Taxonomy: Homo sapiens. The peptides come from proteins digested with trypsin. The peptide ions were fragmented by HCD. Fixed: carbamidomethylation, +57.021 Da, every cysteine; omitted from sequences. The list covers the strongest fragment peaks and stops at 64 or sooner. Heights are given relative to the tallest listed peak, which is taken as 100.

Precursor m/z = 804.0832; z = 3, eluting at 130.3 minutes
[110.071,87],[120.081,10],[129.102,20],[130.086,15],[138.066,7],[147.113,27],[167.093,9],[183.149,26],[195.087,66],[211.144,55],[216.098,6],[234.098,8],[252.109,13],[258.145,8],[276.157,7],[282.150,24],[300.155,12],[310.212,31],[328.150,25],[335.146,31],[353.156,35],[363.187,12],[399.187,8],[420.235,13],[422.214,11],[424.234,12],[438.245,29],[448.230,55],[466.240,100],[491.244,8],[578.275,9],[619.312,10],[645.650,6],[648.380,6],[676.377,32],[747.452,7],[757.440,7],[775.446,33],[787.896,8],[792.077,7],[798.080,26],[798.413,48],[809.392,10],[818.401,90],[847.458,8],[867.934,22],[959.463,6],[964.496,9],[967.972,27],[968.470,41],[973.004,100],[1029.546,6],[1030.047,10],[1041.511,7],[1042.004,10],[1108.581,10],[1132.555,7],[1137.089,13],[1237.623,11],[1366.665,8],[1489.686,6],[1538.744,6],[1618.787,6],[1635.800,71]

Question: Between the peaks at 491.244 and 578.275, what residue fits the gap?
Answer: The step is 87.031; serine (S) has residue mass 87.032 and matches it.

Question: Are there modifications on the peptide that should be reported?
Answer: Modifications to report: none.

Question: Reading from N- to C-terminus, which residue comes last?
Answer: K (lysine).

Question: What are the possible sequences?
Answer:
1. HGGTIPIVPTAEFQDRISGASEK (very strong)

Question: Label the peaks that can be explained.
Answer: {"973.004": "y18++", "466.240": "b5+", "818.401": "y15++", "110.071": "Imm-H", "1635.800": "y15+", "195.087": "b2+", "448.230": "b5-H2O+", "211.144": "internal IP", "798.413": "precursor-NH3+++", "353.156": "b4+", "775.446": "b8+", "676.377": "b7+", "335.146": "b4-H2O+", "310.212": "internal PIV", "438.245": "a5+", "147.113": "y1+", "798.080": "precursor-H2O+++", "183.149": "internal IP-CO", "282.150": "b6++", "867.934": "y16++", "129.102": "y1-H2O+", "130.086": "y1-NH3+", "252.109": "b3+", "1137.089": "y22++", "363.187": "y3+", "424.234": "y8++", "1237.623": "y11+", "120.081": "Imm-F", "619.312": "y11++", "1030.047": "y19++ 13C", "1108.581": "y21++", "809.392": "y15-H2O++", "167.093": "a2+", "578.275": "y6+", "964.496": "y18-NH3++", "234.098": "b3-H2O+", "258.145": "y2-H2O+", "1366.665": "y12+", "399.187": "internal PTAE", "847.458": "y8+", "491.244": "y5+", "747.452": "a8+", "757.440": "b8-H2O+", "276.157": "y2+", "1029.546": "y19++", "1538.744": "y14+", "216.098": "internal GGT", "648.380": "a7+"}

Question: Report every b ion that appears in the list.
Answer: b2, b3, b4, b5, b6, b7 and b8.

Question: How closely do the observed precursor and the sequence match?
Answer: Taking 804.0836 as the calculated m/z, the error equals -0.4 ppm.

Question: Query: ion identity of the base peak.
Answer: At m/z 973.004: y18++, corresponding to the last 18 residues (PIVPTAEFQDRISGASEK), charge 2+.